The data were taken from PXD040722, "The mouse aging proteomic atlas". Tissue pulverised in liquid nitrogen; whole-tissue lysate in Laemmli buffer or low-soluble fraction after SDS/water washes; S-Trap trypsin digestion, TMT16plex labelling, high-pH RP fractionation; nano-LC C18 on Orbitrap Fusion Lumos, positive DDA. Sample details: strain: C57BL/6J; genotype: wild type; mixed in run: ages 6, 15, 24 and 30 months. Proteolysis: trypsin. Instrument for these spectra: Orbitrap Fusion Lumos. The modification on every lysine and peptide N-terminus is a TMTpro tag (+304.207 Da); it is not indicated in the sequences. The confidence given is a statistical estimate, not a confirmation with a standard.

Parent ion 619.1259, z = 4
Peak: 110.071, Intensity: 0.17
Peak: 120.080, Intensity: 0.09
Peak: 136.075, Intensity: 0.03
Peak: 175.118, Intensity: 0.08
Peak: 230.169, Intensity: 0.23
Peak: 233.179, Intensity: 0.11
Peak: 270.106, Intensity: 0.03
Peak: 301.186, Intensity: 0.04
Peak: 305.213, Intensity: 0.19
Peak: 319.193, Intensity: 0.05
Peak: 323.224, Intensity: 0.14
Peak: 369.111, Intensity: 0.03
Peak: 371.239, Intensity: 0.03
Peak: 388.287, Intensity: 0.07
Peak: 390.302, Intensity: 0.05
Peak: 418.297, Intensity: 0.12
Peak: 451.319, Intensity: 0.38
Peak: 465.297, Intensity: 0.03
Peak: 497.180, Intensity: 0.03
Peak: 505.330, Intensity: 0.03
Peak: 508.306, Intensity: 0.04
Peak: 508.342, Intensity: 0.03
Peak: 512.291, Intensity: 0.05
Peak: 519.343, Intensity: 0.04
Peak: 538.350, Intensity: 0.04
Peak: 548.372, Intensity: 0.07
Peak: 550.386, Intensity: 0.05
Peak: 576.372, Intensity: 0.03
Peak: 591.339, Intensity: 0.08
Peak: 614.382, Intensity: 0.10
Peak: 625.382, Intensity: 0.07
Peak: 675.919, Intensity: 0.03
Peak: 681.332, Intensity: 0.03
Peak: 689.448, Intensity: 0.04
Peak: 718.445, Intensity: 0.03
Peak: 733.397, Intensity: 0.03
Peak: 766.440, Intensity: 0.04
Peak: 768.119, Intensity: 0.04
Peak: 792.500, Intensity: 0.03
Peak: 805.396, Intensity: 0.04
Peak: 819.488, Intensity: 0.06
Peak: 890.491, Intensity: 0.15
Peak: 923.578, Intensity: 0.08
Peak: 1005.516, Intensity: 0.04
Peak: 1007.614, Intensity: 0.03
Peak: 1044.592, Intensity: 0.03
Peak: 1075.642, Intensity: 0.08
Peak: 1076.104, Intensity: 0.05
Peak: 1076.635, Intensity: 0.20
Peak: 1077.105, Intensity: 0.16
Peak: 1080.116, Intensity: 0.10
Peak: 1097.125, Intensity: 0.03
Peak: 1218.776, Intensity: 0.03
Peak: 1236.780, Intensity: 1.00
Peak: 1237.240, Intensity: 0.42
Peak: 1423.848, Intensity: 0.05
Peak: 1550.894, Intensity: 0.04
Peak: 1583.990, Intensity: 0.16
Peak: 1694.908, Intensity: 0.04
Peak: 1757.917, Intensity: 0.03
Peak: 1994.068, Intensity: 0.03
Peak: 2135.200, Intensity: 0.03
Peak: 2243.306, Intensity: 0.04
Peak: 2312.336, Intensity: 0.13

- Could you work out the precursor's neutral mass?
  By the relation M = (m/z − 1.00728) × 4, M is 2472.474 Da.

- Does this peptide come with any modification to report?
  Modifications to report: none.

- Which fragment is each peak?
  - 451.319: y1
- 614.382: y2
- 890.491: y4
- 1005.516: y5
- 1550.894: y7
- 923.578: b3
- 1583.990: b6
- 792.500: b6²⁺
- 1237.240: precursor²⁺
- 120.080: imm(F)
- 136.075: imm(Y)
- 305.213: tag ion

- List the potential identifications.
  KADKLDFEYK [secure, 99%]

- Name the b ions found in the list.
  b3 and b6.

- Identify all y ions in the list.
  y1, y2, y4, y5 and y7.